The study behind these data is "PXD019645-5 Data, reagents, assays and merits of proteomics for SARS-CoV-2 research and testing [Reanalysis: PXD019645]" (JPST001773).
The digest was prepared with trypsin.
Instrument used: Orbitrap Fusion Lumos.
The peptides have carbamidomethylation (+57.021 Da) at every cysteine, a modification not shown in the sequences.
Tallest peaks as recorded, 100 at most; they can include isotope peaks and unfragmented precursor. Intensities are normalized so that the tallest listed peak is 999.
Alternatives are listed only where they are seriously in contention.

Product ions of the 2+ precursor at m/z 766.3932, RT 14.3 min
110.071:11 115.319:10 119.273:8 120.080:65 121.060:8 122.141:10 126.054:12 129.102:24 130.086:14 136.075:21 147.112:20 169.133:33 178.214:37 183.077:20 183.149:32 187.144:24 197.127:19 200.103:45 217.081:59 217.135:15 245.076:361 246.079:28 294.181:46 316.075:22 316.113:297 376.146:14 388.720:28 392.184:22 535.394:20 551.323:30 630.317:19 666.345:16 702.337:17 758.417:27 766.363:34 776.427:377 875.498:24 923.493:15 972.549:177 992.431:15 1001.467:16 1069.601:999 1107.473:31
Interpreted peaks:
imm F 120.080
y1-H2O 129.102
y1-NH3 130.086
y1 147.112
int PV-CO 169.133
int PV 197.127
a2 217.081
b2 245.076
b2 13C 246.079
y2 294.181
b3 316.113
y7++ 388.720
y5 551.323
y7-H2O 758.417
y7 776.427
y8 875.498
y9 972.549
y10 1069.601
Peptide call: DEAFPPVPQSLGFK
Posterior probability: 99%
Chemical formula: C72H106N16O21 | Precursor mass error: +0.0 ppm | Intensity explained: 84% | Backbone bonds with an ion: 9 of 13 | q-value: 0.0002 | Measured neutral mass: 1530.772 Da | Order not shown by the fragments: D1-E2, P8-Q9, S10-G12